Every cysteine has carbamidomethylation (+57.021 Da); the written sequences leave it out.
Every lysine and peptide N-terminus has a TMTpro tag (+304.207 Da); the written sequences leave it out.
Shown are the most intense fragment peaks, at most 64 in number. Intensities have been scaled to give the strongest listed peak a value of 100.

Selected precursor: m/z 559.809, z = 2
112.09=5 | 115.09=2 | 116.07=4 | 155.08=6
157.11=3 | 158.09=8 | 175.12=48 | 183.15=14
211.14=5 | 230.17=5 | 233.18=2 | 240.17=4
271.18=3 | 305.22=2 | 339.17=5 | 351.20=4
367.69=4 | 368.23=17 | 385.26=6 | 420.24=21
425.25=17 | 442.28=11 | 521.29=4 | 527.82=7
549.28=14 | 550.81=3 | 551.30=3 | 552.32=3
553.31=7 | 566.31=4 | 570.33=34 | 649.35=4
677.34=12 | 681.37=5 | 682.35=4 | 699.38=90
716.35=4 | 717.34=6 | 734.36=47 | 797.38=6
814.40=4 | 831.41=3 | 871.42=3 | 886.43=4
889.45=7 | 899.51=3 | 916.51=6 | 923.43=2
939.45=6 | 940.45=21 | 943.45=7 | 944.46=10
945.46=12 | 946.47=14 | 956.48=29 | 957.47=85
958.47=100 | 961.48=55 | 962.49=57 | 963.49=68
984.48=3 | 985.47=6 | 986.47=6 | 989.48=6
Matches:
  DEQGPIR (prob. 99%)
Calculated mass: 1117.6052 Da | Explained intensity: 39% | From protein: N-terminal kinase-like protein (SCYL1, Q96KG9) | Protein positions: 439-445
Assignments:
mz,ion
112.09,Imm-R-NH3
157.11,y1-H2O
158.09,y1-NH3
175.12,y1
271.18,y2-NH3
305.22,whole tag
368.23,y3-NH3
385.26,y3
420.24,b1
425.25,y4-NH3
442.28,y4
521.29,a2
549.28,b2
550.81,parent-H2O 2+
553.31,y5-NH3
570.33,y5
649.35,a3
677.34,b3
681.37,y6-H2O
682.35,y6-NH3
699.38,y6
716.35,b4-H2O
717.34,b4-NH3
734.36,b4
831.41,b5

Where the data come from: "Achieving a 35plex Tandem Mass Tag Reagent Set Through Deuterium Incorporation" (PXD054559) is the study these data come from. Organism(s): Homo sapiens. Recorded for this sample: material: cells. Proteolysis was carried out with trypsin. Fragmentation by HCD.